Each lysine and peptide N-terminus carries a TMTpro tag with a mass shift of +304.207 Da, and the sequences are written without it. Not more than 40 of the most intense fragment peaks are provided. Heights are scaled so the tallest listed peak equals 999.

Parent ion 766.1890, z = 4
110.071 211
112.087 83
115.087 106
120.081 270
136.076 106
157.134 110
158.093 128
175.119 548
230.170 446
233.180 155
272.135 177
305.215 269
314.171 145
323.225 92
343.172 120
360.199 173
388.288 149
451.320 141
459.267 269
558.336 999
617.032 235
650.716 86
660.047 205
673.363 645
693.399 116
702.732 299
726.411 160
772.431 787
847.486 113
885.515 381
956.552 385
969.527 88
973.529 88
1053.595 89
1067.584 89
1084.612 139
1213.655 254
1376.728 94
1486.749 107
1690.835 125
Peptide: KAMKGFGTDEQAIVDVVANR
Certainty: secure
Runners-up: none
Monoisotopic mass: 3060.7212 Da | Intensity explained: 77% | Bond coverage: 12 of 19 | Source protein: Annexin A7 (ANXA7, P20073) | Observed mass: 3060.727 Da | Stretches of unproven order: K1-K4, G5-F6, G7-D9, A18-N19
Assigned peaks: 112.087 (immonium R-NH3), 120.081 (immonium F), 158.093 (y1-NH3), 175.119 (y1), 272.135 (y2-NH3), 305.215 (whole tag), 314.171 (internal VDV), 343.172 (y3-NH3), 360.199 (y3), 459.267 (y4), 558.336 (y5), 617.032 (b9^3), 660.047 (b10^3), 673.363 (y6), 702.732 (b11^3), 726.411 (b12^3), 772.431 (y7), 885.515 (y8), 956.552 (y9), 1053.595 (b11^2), 1067.584 (y10-NH3), 1084.612 (y10), 1213.655 (y11), 1486.749 (y14), 1690.835 (y16)

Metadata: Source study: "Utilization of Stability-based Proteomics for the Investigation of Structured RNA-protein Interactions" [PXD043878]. This sample is of Homo sapiens origin. Digest: trypsin. Instrument used: Orbitrap Exploris 480. Fragmentation used: HCD.